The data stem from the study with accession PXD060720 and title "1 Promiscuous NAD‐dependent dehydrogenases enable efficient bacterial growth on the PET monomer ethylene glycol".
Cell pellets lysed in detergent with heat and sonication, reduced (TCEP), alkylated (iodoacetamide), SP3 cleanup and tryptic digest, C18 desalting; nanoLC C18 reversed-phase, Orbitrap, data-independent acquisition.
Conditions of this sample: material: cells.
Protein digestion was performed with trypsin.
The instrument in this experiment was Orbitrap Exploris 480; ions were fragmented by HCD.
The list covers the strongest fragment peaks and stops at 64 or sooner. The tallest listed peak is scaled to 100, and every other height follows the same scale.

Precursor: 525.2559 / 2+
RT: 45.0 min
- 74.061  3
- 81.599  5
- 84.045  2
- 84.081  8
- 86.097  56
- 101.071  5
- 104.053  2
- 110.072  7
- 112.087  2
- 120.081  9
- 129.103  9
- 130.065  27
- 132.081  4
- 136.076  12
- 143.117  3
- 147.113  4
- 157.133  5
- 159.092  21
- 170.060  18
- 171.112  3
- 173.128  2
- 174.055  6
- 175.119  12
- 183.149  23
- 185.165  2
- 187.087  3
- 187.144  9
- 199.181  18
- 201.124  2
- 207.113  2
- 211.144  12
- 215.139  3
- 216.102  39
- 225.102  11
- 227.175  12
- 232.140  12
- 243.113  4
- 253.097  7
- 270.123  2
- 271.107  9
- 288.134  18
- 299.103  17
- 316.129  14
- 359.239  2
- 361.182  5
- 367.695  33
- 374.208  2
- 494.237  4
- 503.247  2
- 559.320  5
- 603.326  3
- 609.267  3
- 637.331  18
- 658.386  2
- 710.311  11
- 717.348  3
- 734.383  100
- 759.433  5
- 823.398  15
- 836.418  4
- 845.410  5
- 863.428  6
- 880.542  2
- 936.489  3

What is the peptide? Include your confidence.
WEPLYEGR
Confidence: firm, 99%

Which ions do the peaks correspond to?
84.045 is imm(E-H2O), 86.097 is imm(L/I), 112.087 is imm(R-NH3), 136.076 is imm(Y), 159.092 is imm(W), 175.119 is y1, 183.149 is internal PL-CO, 211.144 is internal PL, 232.140 is y2, 288.134 is a2, 316.129 is b2, 361.182 is y3, 367.695 is y6++, 374.208 is internal PLY, 503.247 is internal EPLY, 637.331 is y5, 734.383 is y6, 845.410 is y7-H2O, 863.428 is y7

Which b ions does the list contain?
b2.

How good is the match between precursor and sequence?
Compared with the calculated m/z (525.2562), the error amounts to -0.5 ppm.

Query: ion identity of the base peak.
The peak at m/z 734.383 is y6: the last 6 residues (PLYEGR), charge 1+.

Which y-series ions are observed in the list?
y1, y2, y3, y5, y6 and y7.